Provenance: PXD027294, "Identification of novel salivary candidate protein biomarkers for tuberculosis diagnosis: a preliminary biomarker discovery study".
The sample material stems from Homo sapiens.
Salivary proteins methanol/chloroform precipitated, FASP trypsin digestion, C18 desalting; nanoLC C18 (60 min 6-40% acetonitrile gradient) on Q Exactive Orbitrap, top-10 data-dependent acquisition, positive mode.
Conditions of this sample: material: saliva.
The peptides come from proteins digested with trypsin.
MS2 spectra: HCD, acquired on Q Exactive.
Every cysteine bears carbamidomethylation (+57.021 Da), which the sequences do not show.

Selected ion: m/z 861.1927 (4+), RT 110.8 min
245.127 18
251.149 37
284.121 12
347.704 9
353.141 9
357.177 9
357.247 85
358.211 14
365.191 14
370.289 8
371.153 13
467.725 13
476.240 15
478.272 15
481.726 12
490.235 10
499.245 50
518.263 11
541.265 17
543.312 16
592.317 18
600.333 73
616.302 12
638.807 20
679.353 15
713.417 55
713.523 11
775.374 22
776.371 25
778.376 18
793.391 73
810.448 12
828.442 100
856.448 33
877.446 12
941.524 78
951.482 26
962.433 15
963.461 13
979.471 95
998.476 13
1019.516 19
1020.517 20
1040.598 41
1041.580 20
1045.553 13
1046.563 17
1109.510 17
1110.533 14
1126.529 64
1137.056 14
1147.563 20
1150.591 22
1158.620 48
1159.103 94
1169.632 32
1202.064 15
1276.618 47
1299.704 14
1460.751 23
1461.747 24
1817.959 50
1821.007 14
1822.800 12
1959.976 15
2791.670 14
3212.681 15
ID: LHNLNSNWFPEGSKPFIYQEVIDLGGEPIK
Probability: 99%
Calculated mass: 3440.7405 Da
Explained intensity: 64%
Backbone bonds with an ion: 19 of 29
Residues the ladder does not order: L1-H2, P10-E11, G12-K14, P15-I17, Y18-Q19, G26-E27, P28-K30
Ion assignments:
y8: 828.442
b8: 979.471
y3: 357.247
y9: 941.524
b7: 793.391
y6: 600.333
b9: 1126.529
y7: 713.417
internal PEGSK: 499.245
y16: 1817.959
y10: 1040.598
b2: 251.149
y11: 1169.632
b7-17: 776.371
y13 13C: 1461.747
y13: 1460.751
b7-18: 775.374
internal FP: 245.127
b5: 592.317
internal PFIYQE: 778.376
b9-17: 1109.510
y5: 543.312
b4: 478.272
b6: 679.353
b8-17: 962.433
internal PFI: 358.211
b3: 365.191
b19^2: 1137.056
y19^2: 1045.553
internal PEGS: 371.153
internal PEG: 284.121
b8-17^2: 481.726
b8^2: 490.235
internal QEV: 357.177